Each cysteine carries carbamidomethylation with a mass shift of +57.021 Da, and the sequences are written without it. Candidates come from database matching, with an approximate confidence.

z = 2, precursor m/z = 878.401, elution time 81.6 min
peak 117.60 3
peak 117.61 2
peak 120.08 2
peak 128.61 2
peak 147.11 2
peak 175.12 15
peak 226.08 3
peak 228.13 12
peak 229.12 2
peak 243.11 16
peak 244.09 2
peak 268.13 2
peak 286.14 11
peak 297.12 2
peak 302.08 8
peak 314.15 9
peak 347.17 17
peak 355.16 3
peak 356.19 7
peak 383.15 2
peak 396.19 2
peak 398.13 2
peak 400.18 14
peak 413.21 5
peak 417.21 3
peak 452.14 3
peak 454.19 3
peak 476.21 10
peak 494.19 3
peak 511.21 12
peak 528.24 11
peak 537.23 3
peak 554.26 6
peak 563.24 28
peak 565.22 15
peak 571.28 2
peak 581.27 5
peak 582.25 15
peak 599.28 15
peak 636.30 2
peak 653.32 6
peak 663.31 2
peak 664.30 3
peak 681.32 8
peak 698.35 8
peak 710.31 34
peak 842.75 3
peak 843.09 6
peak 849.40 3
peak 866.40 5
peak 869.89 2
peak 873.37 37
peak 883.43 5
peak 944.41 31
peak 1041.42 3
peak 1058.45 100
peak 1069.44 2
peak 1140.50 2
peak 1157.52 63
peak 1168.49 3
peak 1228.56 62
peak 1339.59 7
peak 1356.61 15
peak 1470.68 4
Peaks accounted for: y1+ +R = 175.12 | y3+ +GD = 347.17 | y4+ +E = 476.21 | y5+ +S = 563.24 | y6+ +F = 710.31 | y7+ +Y = 873.37 | y8+ +A = 944.41 | y9+ +N = 1058.45 | y10+ +V = 1157.52 | y11+ +A = 1228.56 | y12+ +Q = 1356.61 | b3+ +GDL = 286.14 | b4+ +N = 400.18 | b5+ +Q = 528.24 | b6+ +A = 599.28 | b7+ +V = 698.35 | b9+ +NA = 883.43 | y9-NH3+ = 1041.42 | y10-NH3+ = 1140.50 | y12-NH3+ = 1339.59 | b3-H2O+ = 268.13 | b4-NH3+ = 383.15 | b5-NH3+ = 511.21 | b6-H2O+ = 581.27 | b6-NH3+ = 582.25 | b7-NH3+ = 681.32 | b9-NH3+ = 866.40 | a6+ = 571.28 | precursor-NH3++ = 869.89 | int(LN) = 228.13 | int(DL) = 229.12 | int(NQ) = 243.11 | int(NQA) = 314.15 | int(LNQ) = 356.19 | int(NQAV) = 413.21 | immonium F = 120.08
ID: GDLNQAVNAYFSEGDR [very strong, 99%]
Modifications: none | Theoretical neutral mass: 1754.7860 Da | Intensity explained: 85% | Backbone bonds with an ion: 12 of 15 | Observed mass: 1754.787 Da

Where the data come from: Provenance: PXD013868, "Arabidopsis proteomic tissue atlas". This sample is of Arabidopsis thaliana origin. Conditions of this sample: strain: Columbia-0; genotype: wild type. Proteolysis: trypsin. The fragmentation method was HCD, and the measurements were made on Q Exactive HF.